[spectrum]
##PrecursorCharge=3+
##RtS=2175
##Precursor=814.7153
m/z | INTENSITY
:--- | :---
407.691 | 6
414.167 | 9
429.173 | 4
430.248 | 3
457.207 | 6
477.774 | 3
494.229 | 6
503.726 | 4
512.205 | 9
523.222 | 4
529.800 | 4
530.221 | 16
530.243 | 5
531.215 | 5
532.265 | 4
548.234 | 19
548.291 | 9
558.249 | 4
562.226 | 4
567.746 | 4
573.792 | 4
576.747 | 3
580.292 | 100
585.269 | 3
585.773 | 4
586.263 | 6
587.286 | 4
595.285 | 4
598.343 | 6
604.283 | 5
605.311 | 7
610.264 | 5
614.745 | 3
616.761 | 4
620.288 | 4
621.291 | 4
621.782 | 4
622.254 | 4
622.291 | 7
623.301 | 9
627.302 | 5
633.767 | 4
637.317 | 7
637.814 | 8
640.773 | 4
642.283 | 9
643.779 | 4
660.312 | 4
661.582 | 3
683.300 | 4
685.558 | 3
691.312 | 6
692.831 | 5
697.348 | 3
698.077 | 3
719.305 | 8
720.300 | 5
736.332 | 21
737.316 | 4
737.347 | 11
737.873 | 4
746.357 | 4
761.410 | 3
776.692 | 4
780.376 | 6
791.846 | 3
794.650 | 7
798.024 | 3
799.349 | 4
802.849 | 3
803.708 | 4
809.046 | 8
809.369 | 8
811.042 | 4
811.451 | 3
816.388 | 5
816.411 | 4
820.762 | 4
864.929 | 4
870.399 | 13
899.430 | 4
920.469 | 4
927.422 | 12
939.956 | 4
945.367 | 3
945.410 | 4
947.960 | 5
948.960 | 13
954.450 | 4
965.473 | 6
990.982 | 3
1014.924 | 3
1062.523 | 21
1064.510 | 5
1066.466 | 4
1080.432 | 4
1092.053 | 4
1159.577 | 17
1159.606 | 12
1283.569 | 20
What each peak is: 580.292 (y11 2+); 1062.523 (y10); 1283.569 (b13); 548.234 (b5); 1159.577 (y11); 530.221 (b5-H2O); 870.399 (b9); 927.422 (b10); 548.291 (y11-CH4SO 2+); 637.814 (y12 2+ isotope); 809.046 (parent-NH3 3+); 637.317 (y12 2+); 605.311 (y12-CH4SO 2+); 965.473 (y9); 947.960 (y19 2+); 692.831 (y13-NH3 2+); 429.173 (b4-H2O); 799.349 (b8); 899.430 (y18 2+); 761.410 (y7)
Ranking:
- EPGYTPPGAGNQNPPGM[Oxidation]YPVTGPK, probability 90%
Elemental formula: C108H160N28O35S; Explained intensity: 41%; Backbone bonds with an ion: 10 of 23; Organism: Homo sapiens

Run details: Sample from Homo sapiens. Conditions of this sample: material: esophagogastric junction tissue. Protease: trypsin. Measurements were performed with autoflex as the instrument.